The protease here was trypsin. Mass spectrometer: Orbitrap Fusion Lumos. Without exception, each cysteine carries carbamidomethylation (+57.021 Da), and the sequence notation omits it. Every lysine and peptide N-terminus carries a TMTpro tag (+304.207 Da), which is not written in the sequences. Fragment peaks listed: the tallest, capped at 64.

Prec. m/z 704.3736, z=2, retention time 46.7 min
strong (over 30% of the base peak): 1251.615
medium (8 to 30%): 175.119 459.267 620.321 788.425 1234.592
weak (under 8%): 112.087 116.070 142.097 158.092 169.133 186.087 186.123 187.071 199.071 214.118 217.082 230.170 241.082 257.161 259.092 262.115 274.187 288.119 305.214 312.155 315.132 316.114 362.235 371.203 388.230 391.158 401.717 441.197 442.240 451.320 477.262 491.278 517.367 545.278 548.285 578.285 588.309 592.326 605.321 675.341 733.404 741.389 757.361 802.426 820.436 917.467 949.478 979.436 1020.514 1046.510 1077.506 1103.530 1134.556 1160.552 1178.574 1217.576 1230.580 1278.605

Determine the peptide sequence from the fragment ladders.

A neutral mass of 1406.733 Da follows from the precursor at m/z 704.3736 with charge 2+.

y ions: C-terminus first, starting mass water plus a proton (19.018):
y1 175.119: +156.101 = R
y2 274.187: +99.068 = V
y3 388.230: +114.043 = N
y4 459.267: +71.037 = A
y5 588.309: +129.042 = E
y6 675.341: +87.032 = S
y7 788.425: +113.084 = L/I
y8 917.467: +129.042 = E
y9 1046.510: +129.043 = E
From the last y ion up to MH+: 361.23 = G with the terminal +304.21

Here is the b series, read from the N-terminus and starting from a proton (1.007):
b1 362.235: +361.228 = G with the terminal +304.21
b2 491.278: +129.043 = E
b3 620.321: +129.043 = E
b4 733.404: +113.083 = L/I
b5 820.436: +87.032 = S
b6 949.478: +129.042 = E
b7 1020.514: +71.036 = A
b8 1134.556: +114.042 = N
From the last b ion to the whole peptide (MH+ - H2O): 255.17 = perhaps R + V (order unknown)

Record: peptide GEELSEANVR, matched; mass 1406.733 Da, calculated. These steps cannot tell L from I.

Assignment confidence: 0.99
Peak assignments:
m/z 112.087: Imm-R-NH3
m/z 158.092: y1-NH3
m/z 175.119: y1
m/z 257.161: y2-NH3
m/z 274.187: y2
m/z 288.119: int. SEA
m/z 305.214: whole tag
m/z 315.132: int. EAN
m/z 362.235: b1
m/z 371.203: y3-NH3
m/z 388.230: y3
m/z 442.240: y4-NH3
m/z 459.267: y4
m/z 491.278: b2
m/z 588.309: y5
m/z 592.326: a3
m/z 620.321: b3
m/z 675.341: y6
m/z 733.404: b4
m/z 788.425: y7
m/z 802.426: b5-H2O
m/z 820.436: b5
m/z 917.467: y8
m/z 949.478: b6
m/z 1020.514: b7
m/z 1046.510: y9
m/z 1134.556: b8